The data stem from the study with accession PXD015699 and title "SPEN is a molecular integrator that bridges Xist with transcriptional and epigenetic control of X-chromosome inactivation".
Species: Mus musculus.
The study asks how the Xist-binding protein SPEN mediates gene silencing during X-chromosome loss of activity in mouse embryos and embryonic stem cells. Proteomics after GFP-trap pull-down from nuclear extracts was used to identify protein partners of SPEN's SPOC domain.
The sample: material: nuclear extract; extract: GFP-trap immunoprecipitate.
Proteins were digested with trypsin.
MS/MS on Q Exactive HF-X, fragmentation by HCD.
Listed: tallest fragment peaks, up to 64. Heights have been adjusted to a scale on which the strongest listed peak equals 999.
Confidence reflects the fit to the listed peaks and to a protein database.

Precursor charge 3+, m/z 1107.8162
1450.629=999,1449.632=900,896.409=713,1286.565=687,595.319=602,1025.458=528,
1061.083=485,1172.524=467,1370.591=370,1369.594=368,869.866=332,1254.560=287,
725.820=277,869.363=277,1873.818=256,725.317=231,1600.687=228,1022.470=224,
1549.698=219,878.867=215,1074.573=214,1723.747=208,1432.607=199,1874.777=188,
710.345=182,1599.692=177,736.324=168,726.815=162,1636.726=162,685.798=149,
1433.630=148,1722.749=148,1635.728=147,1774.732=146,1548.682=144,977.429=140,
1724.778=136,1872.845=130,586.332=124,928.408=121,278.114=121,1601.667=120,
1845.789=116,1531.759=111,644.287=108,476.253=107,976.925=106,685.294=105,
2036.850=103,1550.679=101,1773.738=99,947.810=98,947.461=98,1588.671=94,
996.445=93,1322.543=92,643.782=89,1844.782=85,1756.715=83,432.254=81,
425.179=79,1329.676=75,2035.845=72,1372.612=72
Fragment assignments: 1450.629 y24-NH3++, 1449.632 y11, 896.409 y7, 1286.565 y10, 595.319 y4, 1025.458 y8, 1172.524 y9, 1370.591 b12 isotope, 1369.594 b12, 1254.560 b11, 725.820 y11++ isotope, 725.317 y11++, 1600.687 b14 isotope, 1022.470 b9, 1549.698 y12 isotope, 878.867 b16-NH3++, 1723.747 y14 isotope, 1432.607 y11-NH3, 710.345 y5, 1599.692 b14, 726.815 b13-H2O++, 1636.726 y13 isotope, 685.798 b12++ isotope, 1722.749 y14, 1635.728 y13, 1774.732 b16 isotope, 1548.682 y12, 977.429 y16++ isotope, 1872.845 b17, 928.408 b17-NH3++, 278.114 int YN, 644.287 y10++ isotope, 976.925 y16++, 685.294 b12++, 2036.850 b18 isotope, 1773.738 b16, 643.782 y10++, 1756.715 b16-NH3, 432.254 y3, 425.179 int YNF, 2035.845 b18
Proposed peptide: MGESSLRNFTMDTESSVYNFEGEDYREK
Reliability: firm
Alternatives: -
Mods: none
Elemental formula: C140H209N37O53S2
Calculated mass: 3320.4238 Da
Precursor mass error: +0.9 ppm
Explained intensity: 75%
Cleavages seen: 14 of 27
Organism: Mus musculus
Neutral mass: 3320.427 Da
Residues whose order the peaks leave open: M1-F9, T10-M11, T13-E14, G22-E23, R26-K28